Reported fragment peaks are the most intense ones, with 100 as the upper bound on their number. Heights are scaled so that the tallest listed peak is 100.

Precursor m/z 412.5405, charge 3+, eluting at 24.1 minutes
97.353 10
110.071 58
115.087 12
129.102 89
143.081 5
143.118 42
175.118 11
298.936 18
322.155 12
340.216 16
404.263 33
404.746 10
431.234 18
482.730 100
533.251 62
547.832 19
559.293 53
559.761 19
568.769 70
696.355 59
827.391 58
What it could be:
* VATHMHQQQR	high
Calculated mass: 1234.5989 Da | Precursor error: +0.6 ppm | Intensity explained: 73% | Bonds covered: 8 of 9 | Protein's organism: Pseudomonas putida | Residues whose order the peaks leave open: none
Peak annotations: Imm-H 110.07; a2 143.12; y1 175.12; y7 3+ 322.16; y3 431.23; y7 2+ 482.73; y8 2+ 533.25; y4 559.29; y9-H2O 2+ 559.76; y9 2+ 568.77; y5 696.36; y6 827.39

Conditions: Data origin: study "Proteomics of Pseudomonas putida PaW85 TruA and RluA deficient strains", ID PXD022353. The origin of the sample is Pseudomonas putida KT2440. The sample: strain: PaW85 (KT2440 isogenic); material: whole cells; genotype: wild type; medium: M9 glucose + casamino acids; time: mid-log phase. enzyme=trypsin. Instrument of acquisition: LTQ Orbitrap XL.